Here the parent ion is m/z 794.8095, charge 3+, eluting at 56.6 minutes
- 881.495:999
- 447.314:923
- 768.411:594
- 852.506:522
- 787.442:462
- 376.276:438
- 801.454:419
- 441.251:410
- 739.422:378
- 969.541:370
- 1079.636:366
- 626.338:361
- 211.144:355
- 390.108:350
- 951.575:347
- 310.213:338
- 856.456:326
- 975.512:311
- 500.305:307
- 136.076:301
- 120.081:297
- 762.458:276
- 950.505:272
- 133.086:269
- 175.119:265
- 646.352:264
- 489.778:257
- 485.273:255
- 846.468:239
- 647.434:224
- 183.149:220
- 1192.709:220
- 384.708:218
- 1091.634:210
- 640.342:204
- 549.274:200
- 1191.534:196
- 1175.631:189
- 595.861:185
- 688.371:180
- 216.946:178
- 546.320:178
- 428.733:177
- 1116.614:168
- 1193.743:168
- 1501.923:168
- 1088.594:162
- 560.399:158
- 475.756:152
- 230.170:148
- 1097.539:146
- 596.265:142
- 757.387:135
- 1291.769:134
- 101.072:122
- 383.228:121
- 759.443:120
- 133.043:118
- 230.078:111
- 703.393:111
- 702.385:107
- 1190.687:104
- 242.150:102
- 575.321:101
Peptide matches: {"[TMT6plex]-SPPEQLPIVLQVLLSQVHR": 0.99}
Mods: a TMT 6/10/11-plex tag on the N-terminus
Elemental formula: C106[13C]4H185N28[15N]O29
Calculated monoisotopic mass: 2381.3998 Da
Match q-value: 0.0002
Organism: Rattus norvegicus
Measured neutral mass: 2381.407 Da
Interpreted peaks:
* 175.119 = y1
* 626.338 = y5
* 739.422 = y6
* 852.506 = y7
* 951.575 = y8
* 1079.636 = y9
* 1192.709 = y10
* 1501.923 = y13
* 768.411 = b5
* 881.495 = b6
* 1091.634 = b8
* 310.213 = internal PIV
* 101.072 = Imm-Q
* 230.170 = whole tag
Another precursor seems to contribute: [TMT6plex]-QAAPC[Carbamidomethyl]VLFFDELDSIAK[TMT6plex] (3+), giving y1 376.276, y2 447.314, b3 500.305, y3 560.399, y4 647.434, b5 757.387, y5 762.458, b6 856.456, b7 969.541, b8 1116.614

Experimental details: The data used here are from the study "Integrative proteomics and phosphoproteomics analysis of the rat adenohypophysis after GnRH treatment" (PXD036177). The sample derives from Rattus norvegicus. Experimental condition: material: adenohypophysis; multiplexed conditions: negative control and GnRH (gonadorelin) treated. Peptides were produced with trypsin as the protease. Acquired on Q Exactive HF with HCD.